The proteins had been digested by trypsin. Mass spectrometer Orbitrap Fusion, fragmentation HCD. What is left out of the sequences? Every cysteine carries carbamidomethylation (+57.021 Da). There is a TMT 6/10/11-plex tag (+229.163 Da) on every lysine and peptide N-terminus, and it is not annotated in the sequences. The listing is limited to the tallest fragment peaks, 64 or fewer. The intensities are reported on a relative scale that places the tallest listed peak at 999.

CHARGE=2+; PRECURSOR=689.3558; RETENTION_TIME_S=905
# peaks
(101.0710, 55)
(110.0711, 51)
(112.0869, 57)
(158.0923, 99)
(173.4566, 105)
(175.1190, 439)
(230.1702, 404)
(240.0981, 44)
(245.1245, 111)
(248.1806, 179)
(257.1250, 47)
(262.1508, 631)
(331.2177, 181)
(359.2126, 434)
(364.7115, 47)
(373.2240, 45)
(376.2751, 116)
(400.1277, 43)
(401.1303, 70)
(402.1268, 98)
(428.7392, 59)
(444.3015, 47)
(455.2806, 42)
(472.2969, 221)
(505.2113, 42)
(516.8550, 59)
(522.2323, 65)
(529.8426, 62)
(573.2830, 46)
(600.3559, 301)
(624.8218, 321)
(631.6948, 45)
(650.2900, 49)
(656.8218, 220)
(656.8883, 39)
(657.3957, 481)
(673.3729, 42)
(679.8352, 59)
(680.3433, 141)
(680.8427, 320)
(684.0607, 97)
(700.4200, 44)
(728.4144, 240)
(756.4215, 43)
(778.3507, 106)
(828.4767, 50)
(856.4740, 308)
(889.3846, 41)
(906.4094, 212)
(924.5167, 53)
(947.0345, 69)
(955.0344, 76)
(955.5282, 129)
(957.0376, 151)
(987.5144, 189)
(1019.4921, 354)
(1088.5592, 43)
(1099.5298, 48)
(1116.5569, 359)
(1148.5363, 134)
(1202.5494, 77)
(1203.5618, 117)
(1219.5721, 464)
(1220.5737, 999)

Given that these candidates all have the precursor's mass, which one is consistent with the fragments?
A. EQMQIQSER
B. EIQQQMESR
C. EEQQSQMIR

B; EIQQQMESR.

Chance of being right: 0.99
Labelled peaks: {"175.12": "y1", "262.15": "y2", "522.23": "y4", "650.29": "y5", "778.35": "y6", "906.41": "y7", "1019.49": "y8", "359.21": "b1", "472.30": "b2", "600.36": "b3", "728.41": "b4", "856.47": "b5", "987.51": "b6", "1116.56": "b7", "158.09": "y1-NH3", "245.12": "y2-NH3", "505.21": "y4-NH3", "889.38": "y7-NH3", "1099.53": "b7-NH3", "331.22": "a1", "444.30": "a2", "700.42": "a4", "828.48": "a5", "1088.56": "a7", "680.34": "precursor-H2O++", "680.84": "precursor-NH3++", "257.13": "internal-QQ", "101.07": "immonium Q", "112.09": "immonium R-NH3", "230.17": "cleaved tag"}